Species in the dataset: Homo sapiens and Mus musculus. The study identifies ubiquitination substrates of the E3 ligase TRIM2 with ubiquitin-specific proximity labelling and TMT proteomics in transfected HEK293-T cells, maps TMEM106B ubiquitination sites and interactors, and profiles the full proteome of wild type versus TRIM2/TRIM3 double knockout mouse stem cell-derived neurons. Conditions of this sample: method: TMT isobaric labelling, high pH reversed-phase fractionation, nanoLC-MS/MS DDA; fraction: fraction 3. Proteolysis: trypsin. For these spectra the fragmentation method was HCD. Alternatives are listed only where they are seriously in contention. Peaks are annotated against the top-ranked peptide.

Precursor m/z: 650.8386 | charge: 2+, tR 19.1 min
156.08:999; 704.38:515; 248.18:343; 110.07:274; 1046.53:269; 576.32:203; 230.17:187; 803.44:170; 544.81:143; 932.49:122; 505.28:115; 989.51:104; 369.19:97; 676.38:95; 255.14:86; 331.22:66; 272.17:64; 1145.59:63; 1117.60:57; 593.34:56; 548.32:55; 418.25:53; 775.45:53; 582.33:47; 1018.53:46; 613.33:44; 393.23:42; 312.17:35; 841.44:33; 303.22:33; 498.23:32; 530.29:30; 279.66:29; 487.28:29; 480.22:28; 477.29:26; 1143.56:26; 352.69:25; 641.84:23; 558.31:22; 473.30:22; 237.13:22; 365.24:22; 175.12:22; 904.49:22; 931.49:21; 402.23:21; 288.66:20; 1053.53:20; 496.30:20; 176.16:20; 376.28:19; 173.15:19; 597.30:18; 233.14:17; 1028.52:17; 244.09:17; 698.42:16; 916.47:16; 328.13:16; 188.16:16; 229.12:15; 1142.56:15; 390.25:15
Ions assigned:
- 110.07: immonium H
- 156.08: y1
- 229.12: int. VE
- 230.17: tag ion
- 237.13: y2-H2O
- 244.09: int. EGG
- 255.14: y2
- 303.22: a1
- 312.17: y3
- 331.22: b1
- 369.19: y4
- 390.25: a2
- 418.25: b2
- 477.29: a3
- 480.22: y5-H2O
- 487.28: b3-H2O
- 498.23: y5
- 505.28: b3
- 548.32: a4
- 558.31: b4-H2O
- 576.32: b4
- 597.30: y6
- 641.84: p-H2O++
- 676.38: a5
- 704.38: b5
- 775.45: a6
- 803.44: b6
- 904.49: a7
- 932.49: b7
- 989.51: b8
- 1018.53: a9
- 1028.52: b9-H2O
- 1046.53: b9
- 1117.60: a10
- 1145.59: b10
Candidates, best first: {"[TMT6plex]-TSSAQVEGGVH": "firm, 99%"}
Modifications: a TMT 6/10/11-plex tag on the N-terminus
Theoretical neutral mass: 1299.6622 Da
Mass error: +0.4 ppm
Explained intensity: 77%
Cleavages seen: 10 of 10
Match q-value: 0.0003
Residues whose order the peaks leave open: none